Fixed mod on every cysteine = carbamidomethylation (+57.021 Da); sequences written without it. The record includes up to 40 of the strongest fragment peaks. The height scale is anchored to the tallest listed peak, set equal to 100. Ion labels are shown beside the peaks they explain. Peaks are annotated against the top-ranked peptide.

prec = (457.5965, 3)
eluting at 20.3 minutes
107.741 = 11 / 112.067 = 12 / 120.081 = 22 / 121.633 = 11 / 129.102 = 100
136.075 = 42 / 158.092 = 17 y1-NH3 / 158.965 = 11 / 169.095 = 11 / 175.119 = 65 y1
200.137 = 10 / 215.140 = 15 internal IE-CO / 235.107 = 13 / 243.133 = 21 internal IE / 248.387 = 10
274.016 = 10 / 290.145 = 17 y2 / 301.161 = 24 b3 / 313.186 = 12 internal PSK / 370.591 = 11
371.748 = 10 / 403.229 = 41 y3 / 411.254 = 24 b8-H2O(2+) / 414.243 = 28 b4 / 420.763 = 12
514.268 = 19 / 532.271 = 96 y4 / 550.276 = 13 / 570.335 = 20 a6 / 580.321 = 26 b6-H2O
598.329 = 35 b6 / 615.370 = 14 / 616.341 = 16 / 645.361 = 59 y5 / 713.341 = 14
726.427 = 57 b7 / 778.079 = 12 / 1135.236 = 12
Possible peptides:
1) SGRLPSKIEIDR 99%
Theoretical neutral mass: 1369.7678 Da | Backbone bonds with an ion: 8 of 11 | Protein match: FAD/NAD(P)-binding domain-containing protein (ASPBRDRAFT_30847, A0A1L9UHM4) | Residues: 87-98

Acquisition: Taxonomy: Aspergillus brasiliensis CBS 101740. Peptides were produced with trypsin as the protease. Instrument: Q Exactive HF.